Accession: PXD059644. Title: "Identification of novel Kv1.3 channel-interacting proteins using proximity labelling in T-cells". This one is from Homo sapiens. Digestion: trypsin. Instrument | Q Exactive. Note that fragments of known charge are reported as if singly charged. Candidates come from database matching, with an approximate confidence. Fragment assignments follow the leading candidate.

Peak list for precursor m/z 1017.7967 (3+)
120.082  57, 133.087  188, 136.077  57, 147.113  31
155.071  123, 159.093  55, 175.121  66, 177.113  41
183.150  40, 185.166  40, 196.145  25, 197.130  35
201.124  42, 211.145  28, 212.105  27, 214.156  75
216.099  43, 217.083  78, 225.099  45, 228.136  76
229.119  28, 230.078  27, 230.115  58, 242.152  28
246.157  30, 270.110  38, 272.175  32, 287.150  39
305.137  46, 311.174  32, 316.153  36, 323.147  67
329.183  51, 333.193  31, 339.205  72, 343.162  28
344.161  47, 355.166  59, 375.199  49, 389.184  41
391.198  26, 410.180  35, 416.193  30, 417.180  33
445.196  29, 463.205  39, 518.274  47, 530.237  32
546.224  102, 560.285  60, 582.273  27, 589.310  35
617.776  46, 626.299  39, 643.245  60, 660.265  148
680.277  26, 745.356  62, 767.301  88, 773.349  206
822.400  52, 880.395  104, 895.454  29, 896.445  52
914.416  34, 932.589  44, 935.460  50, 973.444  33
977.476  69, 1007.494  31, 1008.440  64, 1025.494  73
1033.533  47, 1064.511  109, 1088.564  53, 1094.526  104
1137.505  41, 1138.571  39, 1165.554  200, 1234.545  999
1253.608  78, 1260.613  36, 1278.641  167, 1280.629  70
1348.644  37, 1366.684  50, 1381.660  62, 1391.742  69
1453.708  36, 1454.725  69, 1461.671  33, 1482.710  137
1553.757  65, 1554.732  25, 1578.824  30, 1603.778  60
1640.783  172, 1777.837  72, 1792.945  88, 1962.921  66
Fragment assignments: 120.082 = imm F, 175.121 = y1, 217.083 = b2, 270.110 = internal-PDG, 311.174 = internal-QLS-H2O, 316.153 = b3, 329.183 = internal-QLS, 355.166 = internal-PEQ, 391.198 = y3, 417.180 = internal-PDGF, 445.196 = b4, 546.224 = internal-PDGFE, 617.776 = y10²⁺, 643.245 = b6-H2O, 660.265 = internal-PDGFEN, 680.277 = y5, 767.301 = y6, 880.395 = y7, 914.416 = b9-H2O, 1008.440 = y8, 1137.505 = y9, 1234.545 = y10, 1260.613 = y22²⁺, 1461.671 = b14, 1482.710 = y26²⁺
Shortlist: {"SEVESELSAIPDGFENIPEQLSC[Carbamidomethyl]ESER": "90%"}
Elemental formula: C127H199N33O52S
Calculated monoisotopic mass: 3050.3663 Da
Precursor error: +0.7 ppm
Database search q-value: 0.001
Protein: Flap endonuclease GEN homolog 1 (GEN1, Q17RS7)
Observed mass: 3050.368 Da